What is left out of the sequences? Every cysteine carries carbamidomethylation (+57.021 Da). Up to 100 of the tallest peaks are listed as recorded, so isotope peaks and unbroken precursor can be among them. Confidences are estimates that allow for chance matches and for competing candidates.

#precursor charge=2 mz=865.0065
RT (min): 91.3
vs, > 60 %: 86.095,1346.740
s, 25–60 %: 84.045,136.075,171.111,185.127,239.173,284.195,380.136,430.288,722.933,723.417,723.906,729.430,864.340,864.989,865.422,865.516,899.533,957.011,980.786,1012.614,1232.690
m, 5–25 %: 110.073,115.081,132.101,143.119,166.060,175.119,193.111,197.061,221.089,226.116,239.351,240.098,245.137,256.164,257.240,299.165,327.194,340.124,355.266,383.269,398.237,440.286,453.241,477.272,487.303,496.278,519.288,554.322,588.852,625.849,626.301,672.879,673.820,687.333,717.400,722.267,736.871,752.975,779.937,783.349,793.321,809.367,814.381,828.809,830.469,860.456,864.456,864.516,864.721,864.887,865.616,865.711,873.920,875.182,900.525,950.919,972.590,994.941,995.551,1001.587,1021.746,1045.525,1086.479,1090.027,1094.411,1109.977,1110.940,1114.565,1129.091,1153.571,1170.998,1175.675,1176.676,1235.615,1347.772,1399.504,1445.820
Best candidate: AVIVGGGYIGLELGAALR
Match confidence: near certain
Modifications: none | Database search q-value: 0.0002 | Protein: monodehydroascorbate reductase (NADH) (L484_013778, W9QI51) | Measured neutral mass: 1727.998 Da
Annotation:
  84.045 E-H2O immonium
  86.095 L/I immonium
  136.075 Y immonium
  143.119 a2+
  171.111 b2+
  175.119 y1+
  256.164 internal-AAL
  284.195 b3+
  383.269 b4+
  440.286 b5+
  487.303 y5+
  554.322 b7+
  717.400 b8+
  723.417 y15++
  729.430 y7+
  779.937 y16++
  830.469 b9+
  899.533 y9+
  1012.614 y10+
  1175.675 y11+
  1176.676 y11+ 13C
  1232.690 y12+
  1346.740 y14+
  1445.820 y15+

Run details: The sample is from Morus alba. Recorded for this sample: material: suspension culture cells; extract: total protein, phenol extraction, tryptic digest; time: 48 h. For digestion, trypsin was used. Instrument used: 6550 iFunnel Q-TOF LC/MS. Fragmentation used: CID.